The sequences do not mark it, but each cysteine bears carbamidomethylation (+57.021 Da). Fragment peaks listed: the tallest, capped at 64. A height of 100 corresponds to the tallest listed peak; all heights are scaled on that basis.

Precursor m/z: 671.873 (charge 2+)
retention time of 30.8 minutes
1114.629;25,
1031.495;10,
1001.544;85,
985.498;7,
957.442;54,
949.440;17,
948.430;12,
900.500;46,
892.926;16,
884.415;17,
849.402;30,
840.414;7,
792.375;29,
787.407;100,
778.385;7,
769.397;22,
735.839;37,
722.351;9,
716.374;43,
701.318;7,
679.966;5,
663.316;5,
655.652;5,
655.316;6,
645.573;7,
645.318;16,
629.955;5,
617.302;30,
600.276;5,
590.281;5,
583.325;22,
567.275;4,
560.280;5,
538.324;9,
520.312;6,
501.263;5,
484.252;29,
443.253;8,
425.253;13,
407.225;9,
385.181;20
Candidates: {"EVITLAVQQGER": "confident, 99%"}
Modifications: none | Elemental formula: C57H99N17O20 | Theoretical neutral mass: 1341.7252 Da | Matched intensity: 47% | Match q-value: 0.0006 | Precursor neutral mass: 1341.731 Da
Labelled peaks:
443.253  b4
538.324  b5-H2O
600.276  y5-NH3
617.302  y5
716.374  y6
769.397  y7-H2O
787.407  y7
900.500  y8
1001.544  y9
1114.629  y10

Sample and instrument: The material is from Arabidopsis thaliana. Recorded for this sample: strain: Col-0; time: 2.5 weeks growth; medium: soil, 16 hour photoperiod. Cleaved with trypsin. Data were collected on Q Exactive.